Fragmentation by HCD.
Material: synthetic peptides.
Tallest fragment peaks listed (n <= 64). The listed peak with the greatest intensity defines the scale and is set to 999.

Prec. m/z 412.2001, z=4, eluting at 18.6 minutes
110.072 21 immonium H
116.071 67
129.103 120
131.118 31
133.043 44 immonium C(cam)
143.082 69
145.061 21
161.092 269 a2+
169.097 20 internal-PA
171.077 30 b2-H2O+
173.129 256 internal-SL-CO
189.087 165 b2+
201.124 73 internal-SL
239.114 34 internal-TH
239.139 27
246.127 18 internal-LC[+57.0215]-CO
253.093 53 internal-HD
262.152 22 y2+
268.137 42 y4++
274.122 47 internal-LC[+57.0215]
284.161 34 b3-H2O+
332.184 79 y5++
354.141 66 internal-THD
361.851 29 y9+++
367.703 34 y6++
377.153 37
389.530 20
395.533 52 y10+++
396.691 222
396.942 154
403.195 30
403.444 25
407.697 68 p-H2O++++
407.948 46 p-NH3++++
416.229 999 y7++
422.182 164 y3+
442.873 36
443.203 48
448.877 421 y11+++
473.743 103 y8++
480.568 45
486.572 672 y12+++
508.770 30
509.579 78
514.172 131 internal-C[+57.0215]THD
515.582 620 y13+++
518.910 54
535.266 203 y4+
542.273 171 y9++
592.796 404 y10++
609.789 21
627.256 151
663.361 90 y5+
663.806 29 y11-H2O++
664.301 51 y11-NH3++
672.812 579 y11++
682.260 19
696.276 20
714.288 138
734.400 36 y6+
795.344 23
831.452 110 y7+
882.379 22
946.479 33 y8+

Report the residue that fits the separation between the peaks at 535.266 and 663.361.
The observed gap, 128.095, agrees with the residue mass of lysine (K), 128.095.

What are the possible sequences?
TSLC[+57.0215]THDPAKIC[+57.0215]SR [0.99]

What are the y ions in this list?
y2, y3, y4, y5, y6, y7, y8, y9, y10, y11, y12 and y13.

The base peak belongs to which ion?
The peak at m/z 416.229 is the ion y7++, which here means the last 7 residues (PAKICSR), charge 2+.

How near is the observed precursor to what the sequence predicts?
Theoretical m/z = 412.2001, thus error = +0.1 ppm.